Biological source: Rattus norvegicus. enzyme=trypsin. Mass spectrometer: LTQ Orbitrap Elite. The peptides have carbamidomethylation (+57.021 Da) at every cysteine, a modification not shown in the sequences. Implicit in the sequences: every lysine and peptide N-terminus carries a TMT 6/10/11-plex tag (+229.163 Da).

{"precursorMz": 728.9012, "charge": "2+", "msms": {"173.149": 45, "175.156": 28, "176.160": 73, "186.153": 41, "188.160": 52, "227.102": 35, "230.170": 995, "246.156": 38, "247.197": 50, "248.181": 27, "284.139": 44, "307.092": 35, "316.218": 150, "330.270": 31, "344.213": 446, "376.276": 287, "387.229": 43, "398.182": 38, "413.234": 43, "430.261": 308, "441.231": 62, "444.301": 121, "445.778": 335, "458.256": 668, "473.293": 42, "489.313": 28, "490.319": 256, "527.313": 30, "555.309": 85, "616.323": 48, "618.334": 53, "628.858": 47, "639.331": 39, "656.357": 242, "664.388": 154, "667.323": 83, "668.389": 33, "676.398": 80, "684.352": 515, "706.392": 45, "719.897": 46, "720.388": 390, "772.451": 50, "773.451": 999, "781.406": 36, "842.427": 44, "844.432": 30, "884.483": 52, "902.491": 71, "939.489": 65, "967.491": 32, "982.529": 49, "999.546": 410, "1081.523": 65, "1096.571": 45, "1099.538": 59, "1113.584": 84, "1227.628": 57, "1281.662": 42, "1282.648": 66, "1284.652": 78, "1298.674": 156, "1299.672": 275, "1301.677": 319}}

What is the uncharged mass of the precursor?
1455.788 Da, i.e. (m/z − 1.00728) × 2.

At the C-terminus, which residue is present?
K = lysine.

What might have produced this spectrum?
* NNPEPWNK [0.99]

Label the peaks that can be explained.
int. PE: 227.10
tag ion: 230.17
int. PW: 284.14
a(1): 316.22
b(1): 344.21
y(1): 376.28
y(4)++: 387.23
int. PWN: 398.18
a(2): 430.26
b(2)-NH3: 441.23
b(2): 458.26
y(2)-NH3: 473.29
y(2): 490.32
a(3): 527.31
b(3): 555.31
a(4): 656.36
b(4)-NH3: 667.32
y(3): 676.40
b(4): 684.35
parent-H2O++: 719.90
parent-NH3++: 720.39
y(4): 773.45
b(5): 781.41
y(5)-H2O: 884.48
y(5): 902.49
a(6): 939.49
b(6): 967.49
y(6): 999.55
b(7): 1081.52
y(7)-NH3: 1096.57
y(7): 1113.58

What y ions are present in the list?
y1, y2, y3, y4, y5, y6 and y7.

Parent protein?
Cytochrome c oxidase subunit NDUFA4 (Ndufa4, A6IDY9), residues 49 to 56 (not unique: other genes encoding it, 1).

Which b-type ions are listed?
b1, b2, b3, b4, b5, b6 and b7.

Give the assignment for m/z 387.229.
At m/z 387.229: y(4)++, corresponding to the last 4 residues (PWNK), charge 2+.